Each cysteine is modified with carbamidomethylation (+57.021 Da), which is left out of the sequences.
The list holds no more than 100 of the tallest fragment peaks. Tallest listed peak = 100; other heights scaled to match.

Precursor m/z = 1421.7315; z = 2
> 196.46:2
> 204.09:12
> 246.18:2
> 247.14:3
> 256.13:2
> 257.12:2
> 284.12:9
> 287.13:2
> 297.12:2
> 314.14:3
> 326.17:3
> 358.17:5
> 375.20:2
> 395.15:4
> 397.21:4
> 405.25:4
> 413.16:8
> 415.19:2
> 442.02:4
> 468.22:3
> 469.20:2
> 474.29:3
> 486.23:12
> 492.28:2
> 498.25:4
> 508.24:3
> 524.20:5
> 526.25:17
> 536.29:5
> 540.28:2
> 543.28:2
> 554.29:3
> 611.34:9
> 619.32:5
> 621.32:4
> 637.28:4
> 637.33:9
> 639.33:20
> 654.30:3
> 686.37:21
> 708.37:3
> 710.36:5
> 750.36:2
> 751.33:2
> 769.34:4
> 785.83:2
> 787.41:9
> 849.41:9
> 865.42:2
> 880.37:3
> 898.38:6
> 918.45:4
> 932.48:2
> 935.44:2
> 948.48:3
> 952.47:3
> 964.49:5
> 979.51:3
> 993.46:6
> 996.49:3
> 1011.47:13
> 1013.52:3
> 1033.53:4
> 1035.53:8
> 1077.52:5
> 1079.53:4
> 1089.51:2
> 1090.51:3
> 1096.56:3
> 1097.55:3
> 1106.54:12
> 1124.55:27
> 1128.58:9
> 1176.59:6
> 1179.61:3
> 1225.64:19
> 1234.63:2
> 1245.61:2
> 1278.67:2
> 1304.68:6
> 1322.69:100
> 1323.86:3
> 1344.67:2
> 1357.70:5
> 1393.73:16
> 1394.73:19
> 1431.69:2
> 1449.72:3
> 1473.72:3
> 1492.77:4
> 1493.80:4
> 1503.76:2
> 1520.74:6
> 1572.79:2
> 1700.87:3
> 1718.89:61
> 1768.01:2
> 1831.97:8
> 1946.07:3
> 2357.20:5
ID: ATGQQPGEELLPEVAPPPLMTPDVEVK, 99%
Elemental formula: C126H204N30O42S | Theoretical neutral mass: 2841.4470 Da | Mass error: +0.5 ppm | Intensity explained: 72% | Bonds covered: 15 of 26 | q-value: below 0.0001 | Protein: Ubiquitin carboxyl-terminal hydrolase (USP5, A0A671YHY2) | Protein positions: 602-628 | Organism: Sparus aurata | Neutral mass: 2841.448 Da | Order not shown by the fragments: A1-Q4, P6-E8, P12-V14, P18-L19, P22-D23, V24-E25, V26-K27
Explained peaks:
y2 +VK 246.18
y4 +VE 474.29
y6 +PD 686.37
y7 +T 787.41
y8 +M 918.45
y10 +PL 1128.58
y11 +P 1225.64
y12 +P 1322.69
y13 +A 1393.73
y16 +PEV 1718.89
y17 +L 1831.97
y22 2357.20
b4 358.17
b5 +Q 486.23
b8 +PGE 769.34
b9 +E 898.38
b10 +L 1011.47
b11 +L 1124.55
b14 +PEV 1449.72
b15 +A 1520.74
y9-H2O 1013.52
y12-H2O 1304.68
y16-H2O 1700.87
y23-NH3^2 1234.63
b5-H2O 468.22
b5-NH3 469.20
b8-H2O 751.33
b9-H2O 880.37
b10-H2O 993.46
b11-H2O 1106.54
b14-H2O 1431.69
a11 1096.56
internal-QQ 257.12
internal-PGE 284.12
internal-TGQ 287.13
internal-GQQ 314.14
internal-PEV 326.17
internal-PEVA 397.21
internal-PPPL 405.25
internal-PGEE 413.16
internal-TGQQ 415.19
internal-PGEEL 526.25
internal-PPPLM 536.29
internal-PPPLMT 637.33
internal-PGEELL 639.33
y13 isotope 1394.73

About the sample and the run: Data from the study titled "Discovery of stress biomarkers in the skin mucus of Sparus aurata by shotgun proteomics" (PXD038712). The biological material was derived from Sparus aurata. The sample: material: skin mucus; treatment: hypoxia. The digest was prepared with trypsin. MS/MS acquired on Q Exactive.